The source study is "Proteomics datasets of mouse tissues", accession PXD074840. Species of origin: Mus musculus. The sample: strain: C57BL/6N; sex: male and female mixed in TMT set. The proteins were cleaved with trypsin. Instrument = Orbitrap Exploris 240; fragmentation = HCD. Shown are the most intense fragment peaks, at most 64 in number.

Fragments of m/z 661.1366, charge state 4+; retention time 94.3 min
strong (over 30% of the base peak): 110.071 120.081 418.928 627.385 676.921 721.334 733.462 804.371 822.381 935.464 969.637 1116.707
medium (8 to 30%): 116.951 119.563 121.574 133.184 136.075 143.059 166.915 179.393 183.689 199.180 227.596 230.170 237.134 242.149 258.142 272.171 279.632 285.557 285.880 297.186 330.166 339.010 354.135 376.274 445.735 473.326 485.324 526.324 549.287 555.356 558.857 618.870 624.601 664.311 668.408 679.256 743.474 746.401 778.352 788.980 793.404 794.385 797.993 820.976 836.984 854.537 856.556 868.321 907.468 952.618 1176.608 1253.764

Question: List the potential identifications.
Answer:
1. [+229.1629]-GFDDGTLLQIVHFLLNK[+229.1629]PR (confidence 99%)

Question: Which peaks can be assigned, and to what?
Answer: y2 at 272.171; y4 at 743.474; y5 at 856.556; y6 at 969.637; y6 2+ at 485.324; y7 at 1116.707; y7 2+ at 558.857; y8 at 1253.764; y8 2+ at 627.385; y9 2+ at 676.921; y10 2+ at 733.462; b3 at 549.287; b4 at 664.311; b5 at 721.334; b6 at 822.381; b7 at 935.464; b9 at 1176.608; y6-NH3 at 952.618; y8-NH3 2+ at 618.870; y9-NH3 2+ at 668.408; y11-NH3 2+ at 788.980; b6-H2O at 804.371; a6 at 794.385; a7 at 907.468; internal VH at 237.134; internal LQ at 242.149; imm(H) at 110.071; imm(F) at 120.081; cleaved tag at 230.170

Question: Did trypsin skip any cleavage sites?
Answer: None were missed.